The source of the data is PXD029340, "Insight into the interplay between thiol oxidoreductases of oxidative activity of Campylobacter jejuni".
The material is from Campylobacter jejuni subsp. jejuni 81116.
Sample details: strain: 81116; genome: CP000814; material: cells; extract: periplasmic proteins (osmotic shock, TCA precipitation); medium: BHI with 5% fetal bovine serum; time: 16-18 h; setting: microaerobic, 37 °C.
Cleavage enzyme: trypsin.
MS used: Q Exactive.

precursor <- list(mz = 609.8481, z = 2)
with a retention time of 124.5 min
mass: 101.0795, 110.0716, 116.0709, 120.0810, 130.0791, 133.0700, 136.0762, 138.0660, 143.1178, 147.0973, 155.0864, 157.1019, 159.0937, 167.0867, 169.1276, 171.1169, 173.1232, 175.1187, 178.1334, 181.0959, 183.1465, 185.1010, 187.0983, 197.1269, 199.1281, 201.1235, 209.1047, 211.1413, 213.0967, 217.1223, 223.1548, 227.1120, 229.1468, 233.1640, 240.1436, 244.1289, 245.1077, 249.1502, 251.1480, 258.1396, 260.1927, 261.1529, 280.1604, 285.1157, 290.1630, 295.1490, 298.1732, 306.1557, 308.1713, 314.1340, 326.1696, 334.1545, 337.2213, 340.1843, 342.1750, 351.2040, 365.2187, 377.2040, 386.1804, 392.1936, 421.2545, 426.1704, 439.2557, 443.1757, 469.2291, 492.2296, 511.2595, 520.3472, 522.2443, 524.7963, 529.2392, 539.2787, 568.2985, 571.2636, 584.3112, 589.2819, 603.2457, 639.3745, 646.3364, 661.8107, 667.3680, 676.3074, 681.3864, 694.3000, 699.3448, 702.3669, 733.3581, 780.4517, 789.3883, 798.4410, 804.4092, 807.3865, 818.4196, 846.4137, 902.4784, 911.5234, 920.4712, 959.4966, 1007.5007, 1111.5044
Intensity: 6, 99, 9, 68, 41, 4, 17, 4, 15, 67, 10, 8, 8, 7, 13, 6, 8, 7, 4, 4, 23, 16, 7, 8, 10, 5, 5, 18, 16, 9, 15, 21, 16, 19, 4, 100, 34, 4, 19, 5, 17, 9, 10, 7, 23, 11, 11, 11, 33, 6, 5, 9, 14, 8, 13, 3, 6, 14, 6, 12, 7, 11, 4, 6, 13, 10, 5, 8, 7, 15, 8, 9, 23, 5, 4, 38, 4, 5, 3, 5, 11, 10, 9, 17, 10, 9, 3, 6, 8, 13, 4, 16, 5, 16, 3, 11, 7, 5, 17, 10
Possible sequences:
#1 GIHLYDFLLK | 99%
PTMs: none
Elemental formula: C60H91N13O14
Annotation: immonium H (110.0716); immonium F (120.0810); b3 (308.1713); b3-H2O (290.1630); immonium Y (136.0762); b7 (846.4137); a2 (143.1178); y8++ (524.7963); y6 (798.4410); y7 (911.5234); b6 (699.3448); y4 (520.3472); internal-HLYD (529.2392); b4 (421.2545); b8 (959.4966); a7 (818.4196)